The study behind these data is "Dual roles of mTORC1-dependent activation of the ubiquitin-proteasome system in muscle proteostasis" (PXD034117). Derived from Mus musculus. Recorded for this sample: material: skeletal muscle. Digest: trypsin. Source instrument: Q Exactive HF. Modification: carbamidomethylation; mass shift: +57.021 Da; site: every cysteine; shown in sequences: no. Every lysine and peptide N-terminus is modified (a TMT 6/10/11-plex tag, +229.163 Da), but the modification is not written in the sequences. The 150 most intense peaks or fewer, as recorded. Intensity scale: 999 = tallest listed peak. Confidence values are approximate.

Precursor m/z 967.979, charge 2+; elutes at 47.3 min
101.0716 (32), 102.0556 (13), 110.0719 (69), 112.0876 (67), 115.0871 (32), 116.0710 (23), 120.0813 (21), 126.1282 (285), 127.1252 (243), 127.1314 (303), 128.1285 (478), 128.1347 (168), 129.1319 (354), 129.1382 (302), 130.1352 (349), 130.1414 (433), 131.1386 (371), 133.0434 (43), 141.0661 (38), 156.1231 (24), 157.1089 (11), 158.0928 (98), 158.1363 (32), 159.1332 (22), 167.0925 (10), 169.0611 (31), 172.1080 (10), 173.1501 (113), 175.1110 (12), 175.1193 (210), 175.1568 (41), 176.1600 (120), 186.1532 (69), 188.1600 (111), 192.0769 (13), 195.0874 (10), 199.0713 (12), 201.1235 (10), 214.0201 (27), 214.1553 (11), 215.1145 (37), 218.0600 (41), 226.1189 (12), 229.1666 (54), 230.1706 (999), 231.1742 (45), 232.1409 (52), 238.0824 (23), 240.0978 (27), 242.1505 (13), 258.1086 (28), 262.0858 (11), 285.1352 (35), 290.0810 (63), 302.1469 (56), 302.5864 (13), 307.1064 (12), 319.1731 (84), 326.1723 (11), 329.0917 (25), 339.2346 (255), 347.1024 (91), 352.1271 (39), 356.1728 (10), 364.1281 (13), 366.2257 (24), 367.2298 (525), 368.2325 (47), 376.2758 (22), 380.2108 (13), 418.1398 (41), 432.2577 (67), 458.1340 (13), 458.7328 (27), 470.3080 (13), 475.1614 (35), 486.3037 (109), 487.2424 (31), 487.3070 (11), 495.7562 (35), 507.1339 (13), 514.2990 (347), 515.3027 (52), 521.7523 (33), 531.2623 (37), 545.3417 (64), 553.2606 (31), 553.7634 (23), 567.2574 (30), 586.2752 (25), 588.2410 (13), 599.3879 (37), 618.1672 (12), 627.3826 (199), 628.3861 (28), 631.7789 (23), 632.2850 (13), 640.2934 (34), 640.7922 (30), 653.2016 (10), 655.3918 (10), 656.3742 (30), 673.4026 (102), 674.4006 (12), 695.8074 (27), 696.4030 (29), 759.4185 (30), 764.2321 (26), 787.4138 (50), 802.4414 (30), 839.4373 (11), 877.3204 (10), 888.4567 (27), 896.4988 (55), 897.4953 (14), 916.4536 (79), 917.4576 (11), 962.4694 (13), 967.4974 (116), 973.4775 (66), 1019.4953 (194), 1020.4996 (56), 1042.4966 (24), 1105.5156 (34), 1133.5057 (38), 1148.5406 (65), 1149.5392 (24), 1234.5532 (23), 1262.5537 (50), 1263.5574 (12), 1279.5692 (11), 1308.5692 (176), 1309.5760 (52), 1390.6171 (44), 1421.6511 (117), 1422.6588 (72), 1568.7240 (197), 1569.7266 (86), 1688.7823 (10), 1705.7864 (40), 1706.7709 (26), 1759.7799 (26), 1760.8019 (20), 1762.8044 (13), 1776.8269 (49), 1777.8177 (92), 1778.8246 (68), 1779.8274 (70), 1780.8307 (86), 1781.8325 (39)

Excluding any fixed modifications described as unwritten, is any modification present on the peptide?
No, nothing to report.

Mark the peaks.
- 175.1193: y(1)
- 232.1409: y(2)
- 319.1731: y(3)
- 432.2577: y(4)
- 545.3417: y(5)
- 673.4026: y(6)
- 802.4414: y(7)
- 962.4694: y(8)
- 1019.4953: y(9)
- 1148.5406: y(10)
- 1308.5692: y(11)
- 1421.6511: y(12)
- 1568.7240: y(13)
- 367.2298: b(1)
- 514.2990: b(2)
- 627.3826: b(3)
- 787.4138: b(4)
- 916.4536: b(5)
- 973.4775: b(6)
- 1133.5057: b(7)
- 567.2574: b(7)++
- 1262.5537: b(8)
- 631.7789: b(8)++
- 1390.6171: b(9)
- 695.8074: b(9)++
- 157.1089: y(1)-H2O
- 158.0928: y(1)-NH3
- 215.1145: y(2)-NH3
- 302.1469: y(3)-NH3
- 655.3918: y(6)-H2O
- 656.3742: y(6)-NH3
- 339.2346: a(1)
- 486.3037: a(2)
- 599.3879: a(3)
- 759.4185: a(4)
- 888.4567: a(5)
- 1105.5156: a(7)
- 1234.5532: a(8)
- 201.1235: LS internal
- 214.1553: QL-CO internal
- 218.0600: GC internal
- 240.0978: EQ-H2O internal
- 242.1505: QL internal
- 258.1086: EQ internal
- 262.0858: CE-CO internal
- 290.0810: CE internal
- 329.0917: CEG-H2O internal
- 347.1024: CEG internal
- 418.1398: CEQ internal
- 475.1614: GCEQ internal
- 507.1339: CEGC internal
- 101.0716: immonium Q
- 102.0556: immonium E
- 110.0719: immonium H
- 112.0876: immonium R-NH3
- 120.0813: immonium F
- 133.0434: immonium C(cam)
- 230.1706: whole tag
- 126.1282: reporter ion
- 127.1252: reporter ion
- 127.1314: reporter ion
- 128.1285: reporter ion
- 128.1347: reporter ion
- 129.1319: reporter ion
- 129.1382: reporter ion
- 130.1352: reporter ion
- 130.1414: reporter ion
- 131.1386: reporter ion
- 231.1742: whole tag isotope
- 368.2325: b(1) isotope
- 487.3070: a(2) isotope
- 515.3027: b(2) isotope
- 628.3861: b(3) isotope
- 632.2850: b(8)++ isotope
- 674.4006: y(6) isotope
- 917.4576: b(5) isotope
- 1020.4996: y(9) isotope
- 1149.5392: y(10) isotope
- 1263.5574: b(8) isotope
- 1309.5760: y(11) isotope
- 1422.6588: y(12) isotope
- 1569.7266: y(13) isotope

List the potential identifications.
- HFICEGCEQLLSGR, probability 0.99

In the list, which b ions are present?
b1, b2, b3, b4, b5, b6, b7, b8 and b9.

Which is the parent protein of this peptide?
LIM and cysteine-rich domains protein 1 (Lmcd1, Q8VEE1), residues 332 to 345.

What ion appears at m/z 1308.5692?
It is y(11) at m/z 1308.5692: the last 11 residues (CEGCEQLLSGR), charge 1+.

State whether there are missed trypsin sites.
No missed cleavages.